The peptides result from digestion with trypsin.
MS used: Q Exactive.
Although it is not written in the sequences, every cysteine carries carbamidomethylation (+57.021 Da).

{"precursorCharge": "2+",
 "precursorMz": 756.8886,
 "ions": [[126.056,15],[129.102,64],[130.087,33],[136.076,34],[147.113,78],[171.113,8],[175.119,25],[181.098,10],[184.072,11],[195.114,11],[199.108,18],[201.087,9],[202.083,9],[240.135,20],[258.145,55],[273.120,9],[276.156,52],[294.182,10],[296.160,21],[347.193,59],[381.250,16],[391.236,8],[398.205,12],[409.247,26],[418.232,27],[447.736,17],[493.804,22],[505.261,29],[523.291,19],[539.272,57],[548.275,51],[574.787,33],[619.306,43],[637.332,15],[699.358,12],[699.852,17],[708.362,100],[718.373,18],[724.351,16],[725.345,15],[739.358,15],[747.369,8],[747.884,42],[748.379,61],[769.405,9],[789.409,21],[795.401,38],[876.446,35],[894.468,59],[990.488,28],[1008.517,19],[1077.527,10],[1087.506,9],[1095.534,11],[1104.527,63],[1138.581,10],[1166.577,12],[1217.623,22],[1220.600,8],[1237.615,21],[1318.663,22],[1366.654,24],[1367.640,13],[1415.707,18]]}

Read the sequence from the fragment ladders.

A precursor at m/z 756.8886 with charge 2+ means a neutral mass of 1511.763 Da.

y ladder as read from the C-terminus, with water plus a proton (19.018) as the base:
y1 147.113: +128.095 = K
y2 276.156: +129.043 = E
y3 347.193: +71.037 = A
y4 418.232: +71.039 = A
y5 505.261: +87.029 = S
y6 619.306: +114.045 = N
y7 718.373: +99.067 = V
y8 789.409: +71.036 = A
y9 876.446: +87.037 = S
y10 990.488: +114.042 = N
y11 1104.527: +114.039 = N
y12 1217.623: +113.096 = L/I
y13 1318.663: +101.040 = T
y14 1415.707: +97.044 = P
From the end of the y ladder to the whole peptide (MH+): 97.06 = P

Starting from a proton (1.007), the b series reads from the N-terminus:
b2 195.114: +194.107 = a mass that would fit P + P
b3 296.160: +101.046 = T
b4 409.247: +113.087 = L/I
b5 523.291: +114.044 = N
b6 637.332: +114.041 = N
b7 724.351: +87.019 = S
b8 795.401: +71.050 = A
b9 894.468: +99.067 = V
b10 1008.517: +114.049 = N
b11 1095.534: +87.017 = S
b12 1166.577: +71.043 = A
b13 1237.615: +71.038 = A
b14 1366.654: +129.039 = E
End of the b ladder to MH+ - H2O: 128.11 = K

Spectrum assigned to PPTINNSAVNSAAEK (calc. 1511.758 Da). The steps do not tell L from I, so the letters chosen there are not shown by the ladders.

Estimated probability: 99%
Fragment assignments:
- 129.102: y1-H2O
- 130.087: y1-NH3
- 147.113: y1
- 171.113: internal-AV
- 181.098: internal-PT-H2O
- 184.072: internal-NS-H2O
- 195.114: b2
- 199.108: internal-PT
- 201.087: internal-AE
- 202.083: internal-NS
- 258.145: y2-H2O
- 273.120: internal-NSA
- 276.156: y2
- 296.160: b3
- 347.193: y3
- 381.250: a4
- 391.236: b4-H2O
- 409.247: b4
- 418.232: y4
- 505.261: y5
- 523.291: b5
- 619.306: y6
- 637.332: b6
- 699.358: y14-H2O^2+
- 699.852: y14-NH3^2+
- 708.362: y14^2+
- 718.373: y7
- 724.351: b7
- 747.884: precursor-H2O^2+
- 748.379: precursor-NH3^2+
- 789.409: y8
- 795.401: b8
- 876.446: y9
- 894.468: b9
- 990.488: y10
- 1008.517: b10
- 1077.527: b11-H2O
- 1087.506: y11-NH3
- 1095.534: b11
- 1104.527: y11
- 1138.581: a12
- 1166.577: b12
- 1217.623: y12
- 1220.600: b13-NH3
- 1237.615: b13
- 1318.663: y13
- 1366.654: b14
- 1415.707: y14